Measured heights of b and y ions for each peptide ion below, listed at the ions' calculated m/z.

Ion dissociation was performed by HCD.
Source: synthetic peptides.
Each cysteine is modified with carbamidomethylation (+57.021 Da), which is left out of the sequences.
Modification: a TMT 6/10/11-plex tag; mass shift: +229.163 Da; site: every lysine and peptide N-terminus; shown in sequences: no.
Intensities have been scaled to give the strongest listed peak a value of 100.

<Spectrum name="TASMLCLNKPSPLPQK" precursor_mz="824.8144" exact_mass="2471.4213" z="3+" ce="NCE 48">
<data>
  <p Mz="301.20" height="3" ion="y(3)(2+)"/>
  <p Mz="331.22" height="38" ion="b(1)"/>
  <p Mz="376.28" height="61" ion="y(1)"/>
  <p Mz="402.26" height="29" ion="b(2)"/>
  <p Mz="489.29" height="60" ion="b(3)"/>
  <p Mz="504.33" height="16" ion="y(2)"/>
  <p Mz="601.39" height="100" ion="y(3)"/>
  <p Mz="620.33" height="54" ion="b(4)"/>
  <p Mz="714.47" height="4" ion="y(4)"/>
  <p Mz="733.41" height="30" ion="b(5)"/>
  <p Mz="739.42" height="5" ion="b(9)(2+)"/>
  <p Mz="811.52" height="10" ion="y(5)"/>
  <p Mz="831.46" height="1" ion="b(11)(2+)"/>
  <p Mz="893.44" height="18" ion="b(6)"/>
  <p Mz="898.56" height="4" ion="y(6)"/>
  <p Mz="995.61" height="4" ion="y(7)"/>
  <p Mz="1006.53" height="6" ion="b(7)"/>
  <p Mz="1120.57" height="8" ion="b(8)"/>
</data>
</Spectrum>

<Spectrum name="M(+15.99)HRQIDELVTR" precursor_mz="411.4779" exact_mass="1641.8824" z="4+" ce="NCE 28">
<data>
  <p Mz="175.12" height="9" ion="y(1)"/>
  <p Mz="188.12" height="4" ion="y(3)(2+)"/>
  <p Mz="244.66" height="2" ion="y(4)(2+)"/>
  <p Mz="266.81" height="2" ion="b(4)(3+)"/>
  <p Mz="276.17" height="45" ion="y(2)"/>
  <p Mz="304.51" height="1" ion="b(5)(3+)"/>
  <p Mz="335.69" height="2" ion="b(3)(2+)"/>
  <p Mz="342.85" height="30" ion="b(6)(3+)"/>
  <p Mz="375.24" height="75" ion="y(3)"/>
  <p Mz="385.86" height="13" ion="b(7)(3+)"/>
  <p Mz="399.72" height="6" ion="b(4)(2+)"/>
  <p Mz="456.26" height="5" ion="b(5)(2+)"/>
  <p Mz="488.32" height="15" ion="y(4)"/>
  <p Mz="513.77" height="41" ion="b(6)(2+)"/>
  <p Mz="514.26" height="19" ion="b(2)"/>
  <p Mz="578.29" height="100" ion="b(7)(2+)"/>
  <p Mz="617.36" height="6" ion="y(5)"/>
  <p Mz="634.83" height="21" ion="b(8)(2+)"/>
</data>
</Spectrum>

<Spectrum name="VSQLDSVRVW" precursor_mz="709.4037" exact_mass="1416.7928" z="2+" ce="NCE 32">
<data>
  <p Mz="205.10" height="10" ion="y(1)"/>
  <p Mz="304.17" height="8" ion="y(2)"/>
  <p Mz="329.24" height="32" ion="b(1)"/>
  <p Mz="416.27" height="9" ion="b(2)"/>
  <p Mz="544.33" height="21" ion="b(3)"/>
  <p Mz="557.82" height="63" ion="b(8)(2+)"/>
  <p Mz="559.34" height="2" ion="y(4)"/>
  <p Mz="607.36" height="23" ion="b(9)(2+)"/>
  <p Mz="646.37" height="96" ion="y(5)"/>
  <p Mz="657.41" height="13" ion="b(4)"/>
  <p Mz="761.39" height="11" ion="y(6)"/>
  <p Mz="772.44" height="100" ion="b(5)"/>
  <p Mz="859.47" height="24" ion="b(6)"/>
  <p Mz="874.48" height="8" ion="y(7)"/>
  <p Mz="958.54" height="12" ion="b(7)"/>
  <p Mz="1002.54" height="13" ion="y(8)"/>
  <p Mz="1089.57" height="72" ion="y(9)"/>
</data>
</Spectrum>

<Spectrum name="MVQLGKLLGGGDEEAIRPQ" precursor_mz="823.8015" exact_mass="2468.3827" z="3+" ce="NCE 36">
<data>
  <p Mz="147.08" height="11" ion="y(1)"/>
  <p Mz="244.13" height="83" ion="y(2)"/>
  <p Mz="361.21" height="92" ion="b(1)"/>
  <p Mz="400.23" height="15" ion="y(3)"/>
  <p Mz="460.28" height="54" ion="b(2)"/>
  <p Mz="513.31" height="9" ion="y(4)"/>
  <p Mz="558.35" height="100" ion="b(6)(2+)"/>
  <p Mz="584.35" height="45" ion="y(5)"/>
  <p Mz="588.34" height="63" ion="b(3)"/>
  <p Mz="614.90" height="100" ion="b(7)(2+)"/>
  <p Mz="671.44" height="83" ion="b(8)(2+)"/>
  <p Mz="699.95" height="28" ion="b(9)(2+)"/>
  <p Mz="701.42" height="31" ion="b(4)"/>
  <p Mz="713.39" height="26" ion="y(6)"/>
  <p Mz="728.46" height="13" ion="b(10)(2+)"/>
  <p Mz="756.97" height="6" ion="b(11)(2+)"/>
  <p Mz="758.44" height="12" ion="b(5)"/>
  <p Mz="842.44" height="77" ion="y(7)"/>
  <p Mz="856.48" height="12" ion="y(14)(2+)"/>
  <p Mz="879.01" height="27" ion="b(13)(2+)"/>
  <p Mz="884.99" height="37" ion="y(15)(2+)"/>
  <p Mz="941.53" height="25" ion="y(16)(2+)"/>
  <p Mz="943.53" height="50" ion="b(14)(2+)"/>
  <p Mz="957.46" height="5" ion="y(8)"/>
  <p Mz="979.05" height="38" ion="b(15)(2+)"/>
  <p Mz="1005.56" height="27" ion="y(17)(2+)"/>
  <p Mz="1014.49" height="10" ion="y(9)"/>
  <p Mz="1035.59" height="16" ion="b(16)(2+)"/>
  <p Mz="1055.10" height="34" ion="y(18)(2+)"/>
  <p Mz="1113.64" height="3" ion="b(17)(2+)"/>
  <p Mz="1128.53" height="78" ion="y(11)"/>
  <p Mz="1241.61" height="42" ion="y(12)"/>
  <p Mz="1354.70" height="25" ion="y(13)"/>
  <p Mz="1768.98" height="3" ion="y(15)"/>
</data>
</Spectrum>

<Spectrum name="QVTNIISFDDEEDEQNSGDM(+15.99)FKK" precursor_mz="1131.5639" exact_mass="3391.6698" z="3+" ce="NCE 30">
<data>
  <p Mz="358.23" height="54" ion="b(1)"/>
  <p Mz="376.28" height="70" ion="y(1)"/>
  <p Mz="440.80" height="17" ion="y(3)(2+)"/>
  <p Mz="457.30" height="43" ion="b(2)"/>
  <p Mz="514.32" height="100" ion="y(4)(2+)"/>
  <p Mz="558.34" height="24" ion="b(3)"/>
  <p Mz="600.35" height="17" ion="y(6)(2+)"/>
  <p Mz="643.86" height="24" ion="y(7)(2+)"/>
  <p Mz="672.39" height="36" ion="b(4)"/>
  <p Mz="700.88" height="27" ion="y(8)(2+)"/>
  <p Mz="764.91" height="27" ion="y(9)(2+)"/>
  <p Mz="785.47" height="86" ion="b(5)"/>
  <p Mz="829.43" height="56" ion="y(10)(2+)"/>
  <p Mz="886.95" height="32" ion="y(11)(2+)"/>
  <p Mz="898.56" height="87" ion="b(6)"/>
  <p Mz="951.47" height="17" ion="y(12)(2+)"/>
  <p Mz="1015.99" height="37" ion="y(13)(2+)"/>
  <p Mz="1073.50" height="22" ion="y(14)(2+)"/>
  <p Mz="1247.68" height="44" ion="b(9)"/>
  <p Mz="1248.07" height="30" ion="y(17)(2+)"/>
  <p Mz="1304.61" height="25" ion="y(18)(2+)"/>
  <p Mz="1362.71" height="55" ion="b(10)"/>
  <p Mz="1735.82" height="21" ion="b(13)"/>
</data>
</Spectrum>

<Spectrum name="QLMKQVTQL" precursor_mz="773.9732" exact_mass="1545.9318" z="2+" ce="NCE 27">
<data>
  <p Mz="260.16" height="4" ion="y(2)"/>
  <p Mz="358.23" height="23" ion="b(1)"/>
  <p Mz="361.21" height="7" ion="y(3)"/>
  <p Mz="471.31" height="16" ion="b(2)"/>
  <p Mz="480.31" height="10" ion="b(4)(2+)"/>
  <p Mz="544.34" height="21" ion="b(5)(2+)"/>
  <p Mz="593.87" height="56" ion="b(6)(2+)"/>
  <p Mz="602.35" height="6" ion="b(3)"/>
  <p Mz="644.40" height="56" ion="b(7)(2+)"/>
  <p Mz="708.43" height="100" ion="b(8)(2+)"/>
  <p Mz="945.59" height="7" ion="y(6)"/>
  <p Mz="1076.63" height="8" ion="y(7)"/>
  <p Mz="1087.67" height="6" ion="b(5)"/>
  <p Mz="1186.74" height="10" ion="b(6)"/>
  <p Mz="1189.72" height="11" ion="y(8)"/>
</data>
</Spectrum>

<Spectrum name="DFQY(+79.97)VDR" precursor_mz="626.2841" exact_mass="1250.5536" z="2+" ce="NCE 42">
<data>
  <p Mz="175.12" height="100" ion="y(1)"/>
  <p Mz="290.15" height="11" ion="y(2)"/>
  <p Mz="345.20" height="41" ion="b(1)"/>
  <p Mz="389.21" height="5" ion="y(3)"/>
  <p Mz="492.27" height="22" ion="b(2)"/>
  <p Mz="620.32" height="63" ion="b(3)"/>
  <p Mz="632.24" height="4" ion="y(4)"/>
  <p Mz="760.30" height="3" ion="y(5)"/>
  <p Mz="863.35" height="18" ion="b(4)"/>
  <p Mz="907.37" height="24" ion="y(6)"/>
  <p Mz="962.42" height="2" ion="b(5)"/>
  <p Mz="1077.45" height="9" ion="b(6)"/>
</data>
</Spectrum>

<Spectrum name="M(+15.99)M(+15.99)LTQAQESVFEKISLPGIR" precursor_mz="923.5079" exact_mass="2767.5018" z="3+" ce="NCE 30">
<data>
  <p Mz="175.12" height="67" ion="y(1)"/>
  <p Mz="442.28" height="100" ion="y(4)"/>
  <p Mz="556.87" height="67" ion="y(8)(2+)"/>
  <p Mz="642.39" height="33" ion="y(6)"/>
  <p Mz="694.93" height="33" ion="y(10)(2+)"/>
  <p Mz="787.98" height="67" ion="y(12)(2+)"/>
  <p Mz="1066.60" height="33" ion="y(17)(2+)"/>
  <p Mz="1123.14" height="33" ion="y(18)(2+)"/>
  <p Mz="1164.12" height="33" ion="b(16)(2+)"/>
  <p Mz="1388.85" height="33" ion="y(10)"/>
</data>
</Spectrum>

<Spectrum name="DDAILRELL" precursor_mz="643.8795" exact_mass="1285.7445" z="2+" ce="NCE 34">
<data>
  <p Mz="245.19" height="14" ion="y(2)"/>
  <p Mz="345.20" height="43" ion="b(1)"/>
  <p Mz="457.27" height="71" ion="b(6)(2+)"/>
  <p Mz="460.22" height="100" ion="b(2)"/>
  <p Mz="521.79" height="71" ion="b(7)(2+)"/>
  <p Mz="531.26" height="29" ion="b(3)"/>
  <p Mz="578.33" height="43" ion="b(8)(2+)"/>
  <p Mz="757.43" height="29" ion="b(5)"/>
  <p Mz="827.53" height="57" ion="y(7)"/>
  <p Mz="942.56" height="29" ion="y(8)"/>
</data>
</Spectrum>

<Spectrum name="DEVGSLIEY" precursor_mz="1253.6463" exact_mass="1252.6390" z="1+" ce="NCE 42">
<data>
  <p Mz="182.08" height="1" ion="y(1)"/>
  <p Mz="345.20" height="76" ion="b(1)"/>
  <p Mz="474.24" height="100" ion="b(2)"/>
  <p Mz="573.31" height="29" ion="b(3)"/>
  <p Mz="630.33" height="48" ion="b(4)"/>
  <p Mz="717.36" height="45" ion="b(5)"/>
  <p Mz="830.45" height="5" ion="b(6)"/>
</data>
</Spectrum>

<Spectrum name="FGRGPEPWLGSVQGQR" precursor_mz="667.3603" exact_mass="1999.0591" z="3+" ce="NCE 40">
<data>
  <p Mz="175.12" height="94" ion="y(1)"/>
  <p Mz="295.68" height="21" ion="b(3)(2+)"/>
  <p Mz="303.18" height="6" ion="y(2)"/>
  <p Mz="324.19" height="6" ion="b(4)(2+)"/>
  <p Mz="360.20" height="13" ion="y(3)"/>
  <p Mz="372.72" height="7" ion="b(5)(2+)"/>
  <p Mz="377.24" height="8" ion="b(1)"/>
  <p Mz="422.74" height="3" ion="y(8)(2+)"/>
  <p Mz="434.26" height="4" ion="b(2)"/>
  <p Mz="437.24" height="56" ion="b(6)(2+)"/>
  <p Mz="485.77" height="15" ion="b(7)(2+)"/>
  <p Mz="488.26" height="15" ion="y(4)"/>
  <p Mz="564.30" height="5" ion="y(10)(2+)"/>
  <p Mz="578.81" height="29" ion="b(8)(2+)"/>
  <p Mz="587.33" height="12" ion="y(5)"/>
  <p Mz="590.36" height="5" ion="b(3)"/>
  <p Mz="635.35" height="26" ion="b(9)(2+)"/>
  <p Mz="663.86" height="36" ion="b(10)(2+)"/>
  <p Mz="674.36" height="14" ion="y(6)"/>
  <p Mz="707.38" height="42" ion="b(11)(2+)"/>
  <p Mz="731.38" height="100" ion="y(7)"/>
  <p Mz="744.44" height="5" ion="b(5)"/>
  <p Mz="756.91" height="11" ion="b(12)(2+)"/>
  <p Mz="812.42" height="15" ion="y(15)(2+)"/>
  <p Mz="820.94" height="11" ion="b(13)(2+)"/>
  <p Mz="844.46" height="64" ion="y(8)"/>
  <p Mz="849.45" height="13" ion="b(14)(2+)"/>
  <p Mz="873.48" height="17" ion="b(6)"/>
  <p Mz="913.48" height="17" ion="b(15)(2+)"/>
  <p Mz="1030.54" height="27" ion="y(9)"/>
  <p Mz="1127.60" height="84" ion="y(10)"/>
  <p Mz="1156.61" height="6" ion="b(8)"/>
  <p Mz="1256.64" height="6" ion="y(11)"/>
  <p Mz="1353.69" height="8" ion="y(12)"/>
  <p Mz="1410.71" height="13" ion="y(13)"/>
</data>
</Spectrum>

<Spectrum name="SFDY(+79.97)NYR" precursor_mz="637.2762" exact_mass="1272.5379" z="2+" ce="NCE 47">
<data>
  <p Mz="175.12" height="100" ion="y(1)"/>
  <p Mz="317.20" height="36" ion="b(1)"/>
  <p Mz="338.18" height="18" ion="y(2)"/>
  <p Mz="452.23" height="6" ion="y(3)"/>
  <p Mz="464.27" height="15" ion="b(2)"/>
  <p Mz="579.30" height="70" ion="b(3)"/>
  <p Mz="695.25" height="12" ion="y(4)"/>
  <p Mz="810.28" height="2" ion="y(5)"/>
  <p Mz="822.33" height="4" ion="b(4)"/>
  <p Mz="936.37" height="3" ion="b(5)"/>
  <p Mz="1099.43" height="2" ion="b(6)"/>
</data>
</Spectrum>

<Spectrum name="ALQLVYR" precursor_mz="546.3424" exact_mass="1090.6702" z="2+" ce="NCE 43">
<data>
  <p Mz="175.12" height="56" ion="y(1)"/>
  <p Mz="301.21" height="28" ion="b(1)"/>
  <p Mz="338.18" height="11" ion="y(2)"/>
  <p Mz="414.29" height="32" ion="b(2)"/>
  <p Mz="437.25" height="6" ion="y(3)"/>
  <p Mz="542.35" height="100" ion="b(3)"/>
  <p Mz="550.33" height="8" ion="y(4)"/>
  <p Mz="655.43" height="57" ion="b(4)"/>
  <p Mz="678.39" height="8" ion="y(5)"/>
  <p Mz="754.50" height="18" ion="b(5)"/>
  <p Mz="791.48" height="10" ion="y(6)"/>
</data>
</Spectrum>